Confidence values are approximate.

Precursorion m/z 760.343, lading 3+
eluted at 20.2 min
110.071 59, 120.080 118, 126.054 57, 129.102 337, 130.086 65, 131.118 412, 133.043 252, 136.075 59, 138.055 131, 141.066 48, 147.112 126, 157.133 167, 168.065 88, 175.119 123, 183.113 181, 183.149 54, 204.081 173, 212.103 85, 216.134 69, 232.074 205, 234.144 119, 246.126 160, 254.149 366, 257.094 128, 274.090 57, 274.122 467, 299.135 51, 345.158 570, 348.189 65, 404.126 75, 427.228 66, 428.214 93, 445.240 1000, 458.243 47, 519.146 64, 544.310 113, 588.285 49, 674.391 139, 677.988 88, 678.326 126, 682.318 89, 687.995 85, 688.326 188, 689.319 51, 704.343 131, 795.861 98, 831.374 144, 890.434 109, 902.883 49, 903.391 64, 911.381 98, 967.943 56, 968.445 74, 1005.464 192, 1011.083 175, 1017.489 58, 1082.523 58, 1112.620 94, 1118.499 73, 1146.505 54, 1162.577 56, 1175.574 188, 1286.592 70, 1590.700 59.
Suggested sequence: LC[Carbamidomethyl]ALC[Carbamidomethyl]AGDDQGLDK[Carboxymethyl]C[Carbamidomethyl]VPNSK
Match probability: 75%
Alternatives: none of these (confidence 25%)
Precursor neutral mass: 2278.007 Da
Assigned peaks:
147.112,y_1
234.144,y_2
348.189,y_3
445.240,y_4
544.310,y_5
704.343,y_6
890.434,y_7
1005.464,y_8
1175.574,y_10
588.285,y_10(2+)
1590.700,y_14
795.861,y_14(2+)
831.374,y_15(2+)
911.381,y_16(2+)
967.943,y_17(2+)
274.122,b_2
345.158,b_3
458.243,b_4
689.319,b_6
129.102,y_1-H2O
130.086,y_1-NH3
216.134,y_2-H2O
427.228,y_4-H2O
428.214,y_4-NH3
1286.592,y_11-NH3
902.883,y_16-NH3(2+)
246.126,a_2
204.081,int C[Carbamidomethyl]A-CO
212.103,int PN
232.074,int C[Carbamidomethyl]A
299.135,int PNS
404.126,int C[Carbamidomethyl]AGD
133.043,immonium C(cam)
903.391,y_16-NH3(2+) 13C
968.445,y_17(2+) 13C

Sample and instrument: enzyme=trypsin. Measured on Orbitrap Exploris 480.